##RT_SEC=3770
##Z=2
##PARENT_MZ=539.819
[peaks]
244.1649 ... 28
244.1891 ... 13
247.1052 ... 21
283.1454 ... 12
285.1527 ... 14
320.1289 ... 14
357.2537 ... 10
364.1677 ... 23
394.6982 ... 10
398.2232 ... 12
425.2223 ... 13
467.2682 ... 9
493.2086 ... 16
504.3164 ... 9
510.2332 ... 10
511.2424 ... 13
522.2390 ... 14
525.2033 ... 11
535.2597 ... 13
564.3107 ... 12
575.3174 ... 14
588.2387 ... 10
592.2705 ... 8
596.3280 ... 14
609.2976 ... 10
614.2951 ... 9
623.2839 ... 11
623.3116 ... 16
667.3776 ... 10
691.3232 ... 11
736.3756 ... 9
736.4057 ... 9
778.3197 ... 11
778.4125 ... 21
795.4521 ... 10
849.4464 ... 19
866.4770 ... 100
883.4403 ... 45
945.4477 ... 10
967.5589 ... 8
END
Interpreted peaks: 244.1649 (y2+) | 357.2537 (y3+) | 504.3164 (y4+) | 667.3776 (y5+) | 398.2232 (y6++) | 866.4770 (y7+) | 575.3174 (b5+) | 778.4125 (y6-NH3+) | 849.4464 (y7-NH3+) | 510.2332 (AQYF internal)
Candidates:
#1 LVAQYFIPK (99%)
Chemical formula: C54H83N11O12 | Calculated monoisotopic mass: 1077.6223 Da | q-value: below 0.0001 | Protein: HNH endonuclease (SAMN05444388_102204, A0A1M5IQ62) | Organism: Flavobacterium johnsoniae | Measured neutral mass: 1077.623 Da | Order not fixed by the main ion series: L1-V2, P8-K9

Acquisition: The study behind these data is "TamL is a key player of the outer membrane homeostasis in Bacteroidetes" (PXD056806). Material from Flavobacterium johnsoniae was analysed. Conditions of this sample: medium: CYE medium. The digestion used trypsin. Which instrument? timsTOF Pro.